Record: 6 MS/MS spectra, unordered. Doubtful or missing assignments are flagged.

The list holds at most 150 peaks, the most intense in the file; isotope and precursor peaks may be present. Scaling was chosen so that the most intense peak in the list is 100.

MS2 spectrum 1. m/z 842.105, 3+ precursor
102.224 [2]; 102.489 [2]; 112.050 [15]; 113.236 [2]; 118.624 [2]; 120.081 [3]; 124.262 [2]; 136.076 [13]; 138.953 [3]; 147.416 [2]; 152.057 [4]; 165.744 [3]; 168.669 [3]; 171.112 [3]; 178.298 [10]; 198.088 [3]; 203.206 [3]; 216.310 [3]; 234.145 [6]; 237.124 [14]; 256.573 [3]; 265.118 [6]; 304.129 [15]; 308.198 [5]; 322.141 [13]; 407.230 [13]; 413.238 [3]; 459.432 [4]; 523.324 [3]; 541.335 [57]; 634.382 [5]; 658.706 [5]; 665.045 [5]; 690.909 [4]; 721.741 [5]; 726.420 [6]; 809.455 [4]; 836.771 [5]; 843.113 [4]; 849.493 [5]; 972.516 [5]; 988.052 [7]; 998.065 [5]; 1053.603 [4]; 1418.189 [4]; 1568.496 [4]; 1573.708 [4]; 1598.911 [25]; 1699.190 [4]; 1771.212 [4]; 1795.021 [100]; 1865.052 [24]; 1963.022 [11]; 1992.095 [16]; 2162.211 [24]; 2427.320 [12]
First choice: YTGLQS[Phospho]PVFANRPPLYVPPLSK
Estimated probability: 0.90
Close rivals: n/a
Matched intensity: 63%
Residues the ladder does not order: Y1-T2, L4-S6, N11-V17, P18-L20, S21-K22
Peak annotations: 1795.021 = y16; 541.335 = y5; 1598.911 = y14; 2162.211 = y20-H3PO4; 1992.095 = y18-H3PO4; 304.129 = b3-H2O; 237.124 = a2; 136.076 = Imm-Y; 322.141 = b3; 265.118 = b2; 726.420 = y13 2+; 234.145 = y2; 972.516 = y17-H2O 2+; 849.493 = y15 2+; 308.198 = internal-PPL; 690.909 = y12 2+; 809.455 = precursor-H3PO4 3+; 120.081 = Imm-F; 523.324 = y5-H2O; 171.112 = internal-GL

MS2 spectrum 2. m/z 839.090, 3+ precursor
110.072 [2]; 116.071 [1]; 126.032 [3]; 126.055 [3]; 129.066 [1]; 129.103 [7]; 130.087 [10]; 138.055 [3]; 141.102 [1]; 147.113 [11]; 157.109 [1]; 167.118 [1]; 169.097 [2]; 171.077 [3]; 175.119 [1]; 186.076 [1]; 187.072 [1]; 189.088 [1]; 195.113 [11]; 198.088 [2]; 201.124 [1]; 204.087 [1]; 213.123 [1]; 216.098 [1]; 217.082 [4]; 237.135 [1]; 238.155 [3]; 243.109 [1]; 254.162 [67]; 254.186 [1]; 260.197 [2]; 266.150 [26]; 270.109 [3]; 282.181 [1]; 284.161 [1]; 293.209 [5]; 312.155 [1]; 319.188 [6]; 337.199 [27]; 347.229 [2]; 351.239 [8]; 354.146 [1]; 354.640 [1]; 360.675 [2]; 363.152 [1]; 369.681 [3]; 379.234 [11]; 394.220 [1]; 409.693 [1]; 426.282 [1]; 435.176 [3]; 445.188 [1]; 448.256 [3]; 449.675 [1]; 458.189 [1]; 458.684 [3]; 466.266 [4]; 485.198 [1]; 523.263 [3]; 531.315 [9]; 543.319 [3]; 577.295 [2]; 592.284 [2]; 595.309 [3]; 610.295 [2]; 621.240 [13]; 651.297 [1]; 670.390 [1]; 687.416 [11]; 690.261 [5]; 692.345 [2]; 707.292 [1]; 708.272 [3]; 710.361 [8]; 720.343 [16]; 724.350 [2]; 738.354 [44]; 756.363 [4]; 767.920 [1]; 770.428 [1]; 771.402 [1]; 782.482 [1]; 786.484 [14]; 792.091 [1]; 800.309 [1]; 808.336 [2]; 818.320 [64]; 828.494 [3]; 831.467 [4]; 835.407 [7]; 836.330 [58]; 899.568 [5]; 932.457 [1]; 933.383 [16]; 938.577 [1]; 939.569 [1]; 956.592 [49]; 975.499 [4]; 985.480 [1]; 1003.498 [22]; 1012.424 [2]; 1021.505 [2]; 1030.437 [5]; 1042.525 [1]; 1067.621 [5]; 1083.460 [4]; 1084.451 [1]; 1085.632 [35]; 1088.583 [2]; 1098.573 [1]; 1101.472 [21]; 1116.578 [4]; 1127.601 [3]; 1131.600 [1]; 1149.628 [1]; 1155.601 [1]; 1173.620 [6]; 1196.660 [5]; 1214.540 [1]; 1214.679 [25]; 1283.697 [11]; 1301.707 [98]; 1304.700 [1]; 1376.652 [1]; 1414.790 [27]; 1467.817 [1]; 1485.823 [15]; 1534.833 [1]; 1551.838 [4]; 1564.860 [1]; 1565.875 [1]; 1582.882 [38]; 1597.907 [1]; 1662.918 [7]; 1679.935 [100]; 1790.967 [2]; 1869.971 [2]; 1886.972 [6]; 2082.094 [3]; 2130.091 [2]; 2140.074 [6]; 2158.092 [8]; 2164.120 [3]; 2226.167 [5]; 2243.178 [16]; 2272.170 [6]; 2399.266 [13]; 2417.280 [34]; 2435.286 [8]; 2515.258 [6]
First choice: RPT[Phospho]GESQPPAISEEGLVRPSSIK
Estimated probability: 0.99
Close rivals: n/a
Matched intensity: 81%
Residues the ladder does not order: R1-P2, G4-E5, P19-S20
Peak annotations: 1679.935 = y16; 1301.707 = y12; 254.162 = b2; 818.320 = b7-H2O; 836.330 = b7; 956.592 = y9; 738.354 = b7-H3PO4; 1582.882 = y15; 1085.632 = y10; 337.199 = b3-H3PO4; 1414.790 = y13; 266.150 = internal-PPA; 1214.679 = y11; 1003.498 = b10-H3PO4; 1101.472 = b10; 933.383 = b8; 1485.823 = y14; 786.484 = y7; 621.240 = b5; 147.113 = y1; 379.234 = internal-PPAI; 195.113 = internal-PP; 687.416 = y6; 1283.697 = y12-H2O; 130.087 = y1-NH3; 531.315 = y5; 2158.092 = b21-H3PO4; 835.407 = b8-H3PO4; 129.103 = y1-H2O; 1662.918 = y16-NH3; 2515.258 = precursor; 1886.972 = b18-H3PO4; 1030.437 = b9; 899.568 = y8; 1067.621 = y10-H2O; 1196.660 = y11-H2O; 690.261 = b6-H2O; 1116.578 = b11-H3PO4; 1083.460 = b10-H2O; 217.082 = internal-ES; 831.467 = y16-H2O 2+; 466.266 = internal-PPAIS; 595.309 = internal-PPAISE; 523.263 = b5-H3PO4; 708.272 = b6; 435.176 = b3; 543.319 = y10 2+; 369.681 = b7-H3PO4 2+; 2164.120 = y21-H3PO4; 458.684 = b8-NH3 2+; 808.336 = a7; 260.197 = y2; 169.097 = internal-PA; 610.295 = b6-H3PO4; 198.088 = internal-SQ-H2O; 1012.424 = b9-H2O; 347.229 = y3; 1790.967 = y17-NH3; 932.457 = b9-H3PO4; 282.181 = internal-PAI; 426.282 = internal-GLVR; 670.390 = y6-NH3; 939.569 = y9-NH3; 216.098 = internal-SQ; 201.124 = internal-IS; 187.072 = internal-GE; 1565.875 = y15-H2O isotope; 167.118 = internal-PP-CO; 189.088 = internal-ES-CO; 394.220 = b4-H3PO4; 1467.817 = y14-H2O; 458.189 = b8-H2O 2+; 237.135 = b2-NH3; 1564.860 = y15-H2O; 938.577 = y9-H2O; 354.640 = b6 2+; 651.297 = b12 2+; 141.102 = internal-PA-CO

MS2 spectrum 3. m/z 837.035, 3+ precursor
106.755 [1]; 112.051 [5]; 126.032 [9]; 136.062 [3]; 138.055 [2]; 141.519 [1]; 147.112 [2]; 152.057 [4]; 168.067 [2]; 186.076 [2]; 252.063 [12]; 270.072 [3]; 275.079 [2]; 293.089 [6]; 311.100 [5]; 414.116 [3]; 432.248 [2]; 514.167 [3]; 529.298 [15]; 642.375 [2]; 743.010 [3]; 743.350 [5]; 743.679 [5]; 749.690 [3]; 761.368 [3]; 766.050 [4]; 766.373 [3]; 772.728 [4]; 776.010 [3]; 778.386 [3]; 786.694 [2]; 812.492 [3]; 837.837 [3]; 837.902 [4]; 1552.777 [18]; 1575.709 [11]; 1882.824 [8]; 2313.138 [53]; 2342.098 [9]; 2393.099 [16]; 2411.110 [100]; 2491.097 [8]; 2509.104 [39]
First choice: S[Phospho]PSGRPQS[Phospho]PGGYNHDGLLPPSTK
Estimated probability: 0.70
Close rivals: S[Phospho]PS[Phospho]GRPQSPGGYNHDGLLPPSTK (0.10); SPS[Phospho]GRPQS[Phospho]PGGYNHDGLLPPSTK (0.05)
The site of the modification is ambiguous.
From protein: Membrane-associated guanylate kinase, WW and PDZ domain-containing protein 2-like (A0A913XPW5)
Residues: 465-487
Peak annotations for the leading candidate: 2509.104 = precursor; 1552.777 = y15; 529.298 = y5; 2342.098 = y22; 1882.824 = b18-H3PO4; 812.492 = y8; 642.375 = y6; 432.248 = y4; 147.112 = y1

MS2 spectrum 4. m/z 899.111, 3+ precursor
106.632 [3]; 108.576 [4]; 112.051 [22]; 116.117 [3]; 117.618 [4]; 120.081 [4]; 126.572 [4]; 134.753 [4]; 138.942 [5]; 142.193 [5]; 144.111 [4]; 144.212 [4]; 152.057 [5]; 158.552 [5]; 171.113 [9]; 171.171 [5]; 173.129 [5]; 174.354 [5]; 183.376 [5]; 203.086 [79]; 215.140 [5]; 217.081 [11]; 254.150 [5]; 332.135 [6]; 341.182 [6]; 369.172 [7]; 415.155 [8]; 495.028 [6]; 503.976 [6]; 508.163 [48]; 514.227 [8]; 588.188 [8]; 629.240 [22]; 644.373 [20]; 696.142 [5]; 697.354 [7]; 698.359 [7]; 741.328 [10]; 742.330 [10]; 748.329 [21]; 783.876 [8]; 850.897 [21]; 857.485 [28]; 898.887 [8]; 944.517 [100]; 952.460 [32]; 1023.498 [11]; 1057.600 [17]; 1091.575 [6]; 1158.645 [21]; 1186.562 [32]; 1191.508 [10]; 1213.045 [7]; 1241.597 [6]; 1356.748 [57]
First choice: S[Phospho]LSAENLTNITDPTTLSNVNELLR
Estimated probability: 0.55
Close rivals: SLS[Phospho]AENLTNITDPTTLSNVNELLR (0.25)
The site of the modification is ambiguous.
Peak annotations for the leading candidate: 944.517 = y8; 1356.748 = y12; 857.485 = y7; 1158.645 = y10; 644.373 = y5; 1057.600 = y9; 697.354 = b7-H3PO4; 1241.597 = b12-H3PO4; 341.182 = b4-H3PO4

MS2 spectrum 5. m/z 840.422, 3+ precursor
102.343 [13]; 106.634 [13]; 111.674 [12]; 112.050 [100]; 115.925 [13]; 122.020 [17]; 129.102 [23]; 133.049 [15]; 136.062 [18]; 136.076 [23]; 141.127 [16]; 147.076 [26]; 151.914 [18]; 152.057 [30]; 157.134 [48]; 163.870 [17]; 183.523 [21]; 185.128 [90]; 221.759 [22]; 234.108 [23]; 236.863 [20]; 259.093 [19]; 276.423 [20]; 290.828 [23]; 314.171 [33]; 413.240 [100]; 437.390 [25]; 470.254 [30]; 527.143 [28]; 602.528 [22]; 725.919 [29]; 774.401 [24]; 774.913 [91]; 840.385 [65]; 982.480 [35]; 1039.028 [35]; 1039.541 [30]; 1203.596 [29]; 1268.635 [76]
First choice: IAEEIDSDVPLKIDS[Phospho]PTDQILK
Estimated probability: 0.80
Close rivals: IAEEIDSDVPLKIDSPT[Phospho]DQILK (0.10)
The site of the modification is ambiguous.
From protein: BEACH domain-containing protein (A0A913YFF9)
Residues: 811-832
Peak annotations for the leading candidate: 185.128 = b2; 157.134 = a2; 982.480 = y17 2+; 1039.028 = y18 2+; 314.171 = b3; 1203.596 = y21 2+; 774.401 = y13 2+; 129.102 = y1-H2O

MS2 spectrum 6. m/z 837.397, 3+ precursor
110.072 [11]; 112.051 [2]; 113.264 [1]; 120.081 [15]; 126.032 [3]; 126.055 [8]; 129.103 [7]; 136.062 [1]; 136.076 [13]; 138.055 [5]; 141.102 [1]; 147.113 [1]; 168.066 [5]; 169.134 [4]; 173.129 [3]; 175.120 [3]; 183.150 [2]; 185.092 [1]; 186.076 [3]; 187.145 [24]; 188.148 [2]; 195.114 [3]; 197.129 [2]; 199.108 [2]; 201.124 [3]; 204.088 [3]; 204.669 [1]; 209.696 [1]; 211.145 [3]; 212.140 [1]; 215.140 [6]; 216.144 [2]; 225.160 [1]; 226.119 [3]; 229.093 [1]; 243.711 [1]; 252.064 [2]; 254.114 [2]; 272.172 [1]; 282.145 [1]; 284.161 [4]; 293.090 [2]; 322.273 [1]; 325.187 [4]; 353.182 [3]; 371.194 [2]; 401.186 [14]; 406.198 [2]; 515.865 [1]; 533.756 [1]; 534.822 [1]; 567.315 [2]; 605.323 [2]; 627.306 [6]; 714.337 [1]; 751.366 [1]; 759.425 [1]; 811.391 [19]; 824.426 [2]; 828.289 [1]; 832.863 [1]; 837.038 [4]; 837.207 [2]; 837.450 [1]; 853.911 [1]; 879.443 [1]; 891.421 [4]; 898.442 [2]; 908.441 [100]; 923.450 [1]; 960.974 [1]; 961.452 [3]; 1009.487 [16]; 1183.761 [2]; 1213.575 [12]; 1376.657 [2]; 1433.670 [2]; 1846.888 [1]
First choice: TIS[Phospho]SPVPLTTGYGFTPPSPHMSR
Estimated probability: 0.65
Close rivals: TISS[Phospho]PVPLTTGYGFTPPSPHMSR (0.25)
The site of the modification is ambiguous.
From protein: Coiled-coil domain-containing protein 6 (A0A913XAT8)
Residues: 330-352
Peak annotations for the leading candidate: 908.441 = y8; 187.145 = a2; 811.391 = y7; 1009.487 = y9; 120.081 = Imm-F; 136.076 = Imm-Y; 1213.575 = y11; 110.072 = Imm-H; 215.140 = b2; 627.306 = y5; 891.421 = y8-NH3; 284.161 = b3-H3PO4; 175.120 = y1; 211.145 = internal-PL; 195.114 = internal-PP; 1433.670 = y13; 183.150 = internal-PL-CO; 567.315 = b6-H3PO4; 371.194 = b4-H3PO4; 188.148 = a2 isotope; 197.129 = b2-H2O; 216.144 = b2 isotope; 406.198 = y7 2+; 199.108 = internal-TP; 1376.657 = y12; 923.450 = y17 2+; 714.337 = y6; 185.092 = internal-SP; 282.145 = internal-PPS

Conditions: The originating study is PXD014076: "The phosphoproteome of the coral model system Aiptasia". Organism of origin: Exaiptasia diaphana. Digestion protease: trypsin. Where isotope peaks gave a fragment's charge, it was converted to its singly charged m/z.